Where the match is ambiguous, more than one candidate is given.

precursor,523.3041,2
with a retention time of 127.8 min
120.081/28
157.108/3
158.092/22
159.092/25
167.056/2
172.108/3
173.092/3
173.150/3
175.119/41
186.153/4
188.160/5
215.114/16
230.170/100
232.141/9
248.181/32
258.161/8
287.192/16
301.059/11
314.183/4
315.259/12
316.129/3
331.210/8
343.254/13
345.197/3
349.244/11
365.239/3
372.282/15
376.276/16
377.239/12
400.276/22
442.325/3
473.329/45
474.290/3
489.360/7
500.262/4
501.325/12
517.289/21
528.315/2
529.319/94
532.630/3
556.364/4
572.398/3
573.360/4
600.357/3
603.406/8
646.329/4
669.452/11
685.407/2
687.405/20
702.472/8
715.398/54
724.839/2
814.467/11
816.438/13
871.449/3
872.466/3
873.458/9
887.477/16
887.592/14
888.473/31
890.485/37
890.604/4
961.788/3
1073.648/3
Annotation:
  175.119 y1 +R
  232.141 y2 +G
  331.210 y3 +V
  517.289 y4 +W
  646.329 y5 +E
  287.192 b1 +[TMT6plex]-G
  400.276 b2 +L
  529.319 b3 +E
  715.398 b4 +W
  814.467 b5 +V
  157.108 y1-H2O
  158.092 y1-NH3
  215.114 y2-NH3
  314.183 y3-NH3
  500.262 y4-NH3
  372.282 a2
  501.325 a3
  687.405 a4
  316.129 int(EW)
  159.092 Imm-W
  230.170 intact tag
Proposed sequence: [TMT6plex]-GLEWVGR - 99%
Mass error: +1.7 ppm; Explained intensity: 55%; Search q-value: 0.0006

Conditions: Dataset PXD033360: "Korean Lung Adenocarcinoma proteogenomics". Organism: Homo sapiens. Experimental condition: material: lung tissue; clinical group: never-smoker lung adenocarcinoma without EGFR or ALK alteration; extract: tryptic peptides, high-pH reversed-phase fraction, global proteome; fraction: 3. The digestion used trypsin. Data were collected with HCD fragmentation on Q Exactive.